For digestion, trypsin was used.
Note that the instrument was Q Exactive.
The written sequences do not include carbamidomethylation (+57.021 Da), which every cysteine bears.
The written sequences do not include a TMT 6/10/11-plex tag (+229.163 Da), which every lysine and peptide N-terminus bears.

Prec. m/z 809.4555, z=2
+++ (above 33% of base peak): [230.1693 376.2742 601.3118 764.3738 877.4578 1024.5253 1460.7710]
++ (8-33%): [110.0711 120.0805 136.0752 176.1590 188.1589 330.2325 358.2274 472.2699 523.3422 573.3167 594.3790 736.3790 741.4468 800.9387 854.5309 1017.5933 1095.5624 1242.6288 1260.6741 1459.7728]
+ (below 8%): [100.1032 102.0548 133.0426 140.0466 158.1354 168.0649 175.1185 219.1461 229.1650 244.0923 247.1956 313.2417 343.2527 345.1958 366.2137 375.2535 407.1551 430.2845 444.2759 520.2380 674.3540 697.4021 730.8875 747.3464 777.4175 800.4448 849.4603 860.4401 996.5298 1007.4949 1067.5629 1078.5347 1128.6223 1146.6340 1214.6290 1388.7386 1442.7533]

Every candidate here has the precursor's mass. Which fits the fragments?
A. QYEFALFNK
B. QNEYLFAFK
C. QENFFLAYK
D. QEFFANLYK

B, i.e. QNEYLFAFK.

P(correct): 0.99
Annotated peaks:
102.0548  Imm-E
120.0805  Imm-F
136.0752  Imm-Y
230.1693  cleaved tag
244.0923  NE internal
330.2325  a1
358.2274  b1
376.2742  y1
407.1551  NEY internal
444.2759  a2
472.2699  b2
520.2380  NEYL internal
523.3422  y2
573.3167  a3
594.3790  y3
601.3118  b3
736.3790  a4
741.4468  y4
747.3464  b4-17
764.3738  b4
800.4448  precursor-18^2
800.9387  precursor-17^2
849.4603  a5
854.5309  y5
877.4578  b5
996.5298  a6
1007.4949  b6-17
1017.5933  y6
1024.5253  b6
1067.5629  a7
1078.5347  b7-17
1095.5624  b7
1128.6223  y7-18
1146.6340  y7
1214.6290  a8
1242.6288  b8
1260.6741  y8